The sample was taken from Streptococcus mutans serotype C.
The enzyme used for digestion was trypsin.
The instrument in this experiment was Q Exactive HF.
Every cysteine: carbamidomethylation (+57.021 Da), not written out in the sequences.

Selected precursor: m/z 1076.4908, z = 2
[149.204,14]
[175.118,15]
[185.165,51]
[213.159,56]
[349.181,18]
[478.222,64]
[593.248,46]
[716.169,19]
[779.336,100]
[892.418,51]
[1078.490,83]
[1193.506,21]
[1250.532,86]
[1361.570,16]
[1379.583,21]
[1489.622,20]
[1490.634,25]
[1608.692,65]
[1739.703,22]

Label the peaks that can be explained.
y1 +R = 175.118, y3 +SS = 349.181, y4 +E = 478.222, y5 +D = 593.248, y6 +W = 779.336, y7 +I = 892.418, y8 +W = 1078.490, y9 +D = 1193.506, y10 +G = 1250.532, y11 +Q[Deamidated] = 1379.583, y13 +TQ = 1608.692, y14 +M = 1739.703, b2 +VL = 213.159, y11-H2O = 1361.570, y12-H2O = 1489.622, y12-NH3 = 1490.634, a2 = 185.165

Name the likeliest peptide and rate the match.
VLAEMTQQ[Deamidated]GDWIWDESSR
How sure: 0.90
Competing matches: n/a

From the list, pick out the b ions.
b2.